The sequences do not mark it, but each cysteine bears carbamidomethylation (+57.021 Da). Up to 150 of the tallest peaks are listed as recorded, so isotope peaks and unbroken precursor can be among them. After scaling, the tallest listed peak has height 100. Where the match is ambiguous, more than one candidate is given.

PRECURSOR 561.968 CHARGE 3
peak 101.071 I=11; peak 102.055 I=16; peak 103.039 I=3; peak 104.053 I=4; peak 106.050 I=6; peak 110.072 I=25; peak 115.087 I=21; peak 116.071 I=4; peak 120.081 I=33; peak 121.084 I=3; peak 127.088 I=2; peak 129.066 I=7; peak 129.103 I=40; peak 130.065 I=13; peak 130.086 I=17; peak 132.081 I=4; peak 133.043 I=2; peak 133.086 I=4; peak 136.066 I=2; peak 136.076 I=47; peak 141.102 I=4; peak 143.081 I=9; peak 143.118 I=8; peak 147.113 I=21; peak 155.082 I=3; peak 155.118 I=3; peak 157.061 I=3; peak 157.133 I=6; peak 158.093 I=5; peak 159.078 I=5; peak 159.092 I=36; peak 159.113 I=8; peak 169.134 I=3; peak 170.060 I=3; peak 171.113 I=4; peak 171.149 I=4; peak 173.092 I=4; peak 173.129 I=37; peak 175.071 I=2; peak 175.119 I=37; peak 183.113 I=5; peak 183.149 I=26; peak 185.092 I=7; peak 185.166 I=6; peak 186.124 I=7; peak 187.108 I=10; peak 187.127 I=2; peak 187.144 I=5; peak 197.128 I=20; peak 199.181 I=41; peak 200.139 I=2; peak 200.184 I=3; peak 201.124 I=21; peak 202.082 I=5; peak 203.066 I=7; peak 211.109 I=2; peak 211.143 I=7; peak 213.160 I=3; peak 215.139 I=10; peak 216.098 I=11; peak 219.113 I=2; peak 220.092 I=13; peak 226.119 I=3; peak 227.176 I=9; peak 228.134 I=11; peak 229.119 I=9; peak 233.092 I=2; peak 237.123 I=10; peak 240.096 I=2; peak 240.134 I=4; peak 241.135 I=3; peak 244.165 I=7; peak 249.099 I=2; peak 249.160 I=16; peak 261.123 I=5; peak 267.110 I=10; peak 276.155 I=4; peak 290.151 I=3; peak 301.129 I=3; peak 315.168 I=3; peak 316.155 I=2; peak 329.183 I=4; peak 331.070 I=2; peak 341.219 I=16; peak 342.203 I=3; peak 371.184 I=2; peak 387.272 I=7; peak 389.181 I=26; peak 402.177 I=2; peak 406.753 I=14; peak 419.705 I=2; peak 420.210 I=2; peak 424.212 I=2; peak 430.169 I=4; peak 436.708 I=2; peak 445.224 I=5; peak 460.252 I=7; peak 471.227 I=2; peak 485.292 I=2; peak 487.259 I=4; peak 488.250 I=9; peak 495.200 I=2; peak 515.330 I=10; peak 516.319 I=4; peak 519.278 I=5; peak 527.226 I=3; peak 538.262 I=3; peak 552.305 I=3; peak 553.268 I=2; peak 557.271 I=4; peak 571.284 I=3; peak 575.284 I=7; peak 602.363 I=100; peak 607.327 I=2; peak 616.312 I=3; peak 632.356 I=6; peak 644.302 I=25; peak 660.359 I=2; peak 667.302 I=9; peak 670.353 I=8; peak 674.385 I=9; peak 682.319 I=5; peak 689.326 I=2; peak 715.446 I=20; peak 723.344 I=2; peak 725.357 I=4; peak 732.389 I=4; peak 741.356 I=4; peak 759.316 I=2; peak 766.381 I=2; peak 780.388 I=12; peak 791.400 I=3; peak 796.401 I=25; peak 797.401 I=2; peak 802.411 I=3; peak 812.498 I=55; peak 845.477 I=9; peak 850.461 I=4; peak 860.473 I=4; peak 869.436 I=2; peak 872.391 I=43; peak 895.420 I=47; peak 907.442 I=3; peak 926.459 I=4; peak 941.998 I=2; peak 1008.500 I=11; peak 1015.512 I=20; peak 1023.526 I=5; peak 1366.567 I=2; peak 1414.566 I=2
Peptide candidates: {"LTYHEPMPISQLVR": "firm"}
Molecular formula: C76H122N20O21S
Monoisotopic mass: 1682.8814 Da
Cleavages seen: 9 of 13
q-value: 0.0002
Protein match: Proteasome subunit alpha type-2 (Q9U793)
Taxon: Trypanosoma brucei
Interpreted peaks: [(175.119, "y1"), (387.272, "y3"), (515.330, "y4"), (602.363, "y5"), (715.446, "y6"), (812.498, "y7"), (406.753, "y7++"), (215.139, "b2"), (644.302, "b5"), (741.356, "b6"), (371.184, "b6++"), (872.391, "b7"), (158.093, "y1-NH3"), (197.128, "b2-H2O"), (723.344, "b6-H2O"), (187.144, "a2"), (616.312, "a5"), (329.183, "internal ISQ"), (341.219, "internal QLV"), (402.177, "internal TYH"), (430.169, "internal YHE"), (495.200, "internal HEPM"), (527.226, "internal YHEP"), (101.071, "Q immonium"), (102.055, "E immonium"), (104.053, "M immonium"), (110.072, "H immonium"), (136.076, "Y immonium")]

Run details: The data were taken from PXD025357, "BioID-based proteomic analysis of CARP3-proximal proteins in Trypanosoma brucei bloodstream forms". Organism of origin: Trypanosoma brucei. Recorded for this sample: material: cells; time: bloodstream form. Cleavage enzyme: trypsin. The measurements were made on Q Exactive. Processing: isotope clusters collapsed and converted to charge 1; other peaks left as measured.